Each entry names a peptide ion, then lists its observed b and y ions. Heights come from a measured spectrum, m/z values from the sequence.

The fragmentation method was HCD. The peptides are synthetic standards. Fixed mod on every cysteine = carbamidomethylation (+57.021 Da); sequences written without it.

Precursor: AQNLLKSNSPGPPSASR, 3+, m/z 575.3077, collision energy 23
200.103 32 b2+
307.666 54 y6++
314.146 11 b3+
336.177 1 y7++
384.704 93 y8++
420.220 2 y4+
427.230 11 b4+
428.220 11 y9++
435.246 2 b8++
478.762 11 b9++
517.273 25 y5+
527.288 2 b10++
540.314 8 b5+
555.799 8 b11++
592.805 12 y12++
604.325 2 b12++
614.326 24 y6+
649.347 35 y13++
671.347 22 y7+
705.889 16 y14++
762.910 100 y15++
768.400 31 y8+
855.432 2 y9+
869.484 5 b8+
956.516 23 b9+
1056.507 2 y11+
1110.590 10 b11+

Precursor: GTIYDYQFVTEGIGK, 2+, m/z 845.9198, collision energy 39
147.113 16 y1+
159.076 18 b2+
204.134 100 y2+
272.160 11 b3+
317.218 24 y3+
374.240 86 y4+
503.282 33 y5+
550.251 1 b5+
604.330 92 y6+
703.398 39 y7+
850.467 41 y8+
978.525 10 y9+
1141.589 11 y10+
1256.616 9 y11+
1419.679 6 y12+

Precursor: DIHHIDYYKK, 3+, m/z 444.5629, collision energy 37
147.113 37 y1+
229.118 8 b2+
252.122 6 b4++
275.208 33 y2+
301.171 2 y4++
308.664 4 b5++
366.177 100 b3+
438.271 15 y3+
483.756 9 y7++
503.236 52 b4+
529.241 14 b8++
552.285 7 y8++
601.334 16 y4+
616.320 8 b5+
716.361 14 y5+
731.347 15 b6+
829.445 7 y6+
894.410 3 b7+
966.504 7 y7+

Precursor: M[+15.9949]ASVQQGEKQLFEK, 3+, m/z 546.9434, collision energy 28
147.113 14 y1+
219.080 23 b2+
276.155 5 y2+
306.112 3 b3+
396.734 2 y6++
423.224 5 y3+
489.766 13 y8++
533.239 2 b5+
536.308 4 y4+
553.796 12 y9++
617.825 24 y10++
664.366 5 y5+
667.359 27 y11++
682.337 2 b12++
710.875 100 y12++
746.394 35 y13++
792.461 3 y6+
921.504 1 y7+
978.525 7 y8+
1106.584 3 y9+

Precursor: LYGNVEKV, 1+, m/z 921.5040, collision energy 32
246.181 77 y2+
277.155 55 b2+
334.176 23 b3+
375.224 46 y3+
448.219 100 b4+
474.292 29 y4+
547.287 87 b5+
588.335 13 y5+
645.357 66 y6+
676.330 37 b6+
804.425 18 b7+
808.420 30 y7+

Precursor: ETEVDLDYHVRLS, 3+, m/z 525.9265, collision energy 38
106.050 9 y1+
110.071 37 Imm-H
219.134 4 y2+
231.098 100 b2+
306.185 46 y5++
360.140 14 b3+
375.235 47 y3+
387.716 37 y6++
445.230 18 y7++
474.303 74 y4+
501.772 23 y8++
559.285 30 y9++
608.820 12 y10++
611.362 81 y5+
673.341 5 y11++
774.426 72 y6+
889.453 61 y7+
1002.537 23 y8+
1117.564 40 y9+
1216.632 4 y10+

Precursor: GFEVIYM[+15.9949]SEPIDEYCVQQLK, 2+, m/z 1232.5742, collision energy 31
147.113 6 y1+
205.097 52 b2+
260.197 8 y2+
334.140 100 b3+
388.255 10 y3+
433.208 71 b4+
516.314 23 y4+
546.292 20 b5+
615.382 16 y5+
696.845 3 y11++
709.356 9 b6+
775.413 26 y6+
856.391 5 b7+
938.476 16 y7+
943.423 3 b8+
1067.519 19 y8+
1072.466 2 b9+
1182.546 20 y9+
1295.630 3 y10+
1392.683 90 y11+
1521.725 9 y12+
1608.757 21 y13+
1755.793 5 y14+
1918.856 6 y15+

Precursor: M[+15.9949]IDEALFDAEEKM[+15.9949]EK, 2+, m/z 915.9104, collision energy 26
147.113 12 y1+
261.127 65 b2+
276.155 12 y2+
376.154 65 b3+
423.191 29 y3+
505.196 53 b4+
551.286 35 y4+
576.233 94 b5+
663.816 6 y11++
680.328 24 y5+
689.317 41 b6+
728.337 29 y12++
785.851 41 y13++
809.371 18 y6+
836.386 18 b7+
842.393 12 y14++
880.408 59 y7+
951.413 18 b8+
995.435 65 y8+
1142.503 100 y9+
1255.588 59 y10+
1326.625 35 y11+
1455.667 18 y12+
1570.694 29 y13+